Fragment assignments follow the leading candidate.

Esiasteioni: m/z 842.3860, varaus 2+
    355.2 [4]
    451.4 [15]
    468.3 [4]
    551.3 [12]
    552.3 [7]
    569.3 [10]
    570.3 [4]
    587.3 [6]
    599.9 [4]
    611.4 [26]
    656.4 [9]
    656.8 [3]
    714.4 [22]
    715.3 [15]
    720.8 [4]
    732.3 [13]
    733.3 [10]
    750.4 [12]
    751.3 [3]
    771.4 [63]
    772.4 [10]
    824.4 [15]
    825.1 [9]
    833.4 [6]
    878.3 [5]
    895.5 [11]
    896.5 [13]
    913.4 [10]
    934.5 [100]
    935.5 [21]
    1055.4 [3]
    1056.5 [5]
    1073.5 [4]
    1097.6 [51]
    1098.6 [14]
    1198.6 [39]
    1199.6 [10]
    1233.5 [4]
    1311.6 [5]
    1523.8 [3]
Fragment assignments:
451.4  y1 +K(tmtpro)
611.4  y2 +C(cam)
771.4  y3 +C(cam)
934.5  y4 +Y
1097.6  y5 +Y
1198.6  y6 +T
599.9  y6^2+
1311.6  y7 +L
656.4  y7^2+
720.8  y8^2+ +E
587.3  b5
750.4  b6 +Y
913.4  b7 +Y
1073.5  b8 +C(cam)
1233.5  b9 +C(cam)
355.2  b3-18
468.3  b4-18
569.3  b5-18
732.3  b6-18
895.5  b7-18
896.5  b7-17
1055.4  b8-18
1056.5  b8-17
833.4  precursor-18^2+
751.3  b6 13C
772.4  y3 13C
935.5  y4 13C
1098.6  y5 13C
1199.6  y6 13C
Possible sequences:
#1 ENELTYYC(cam)C(cam)K(tmtpro) (prob. 99%)
Calculated monoisotopic mass: 1682.7605 Da
Explained intensity: 82%
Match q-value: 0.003
Species: Homo sapiens
Observed mass: 1682.757 Da

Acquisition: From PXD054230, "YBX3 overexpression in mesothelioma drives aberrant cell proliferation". The sample comes from Homo sapiens. Experimental condition: material: cultured cells; extract: OOPS interface (RNA-bound proteins); mixed conditions: mesothelioma patient-derived cell lines 7T, 8T, 13T and healthy primary control cells. Peptides were produced with trypsin as the protease. Spectra were acquired by CID fragmentation; the instrument was Orbitrap Fusion Lumos. MS2 resolution: low (0.5 m/z tolerance).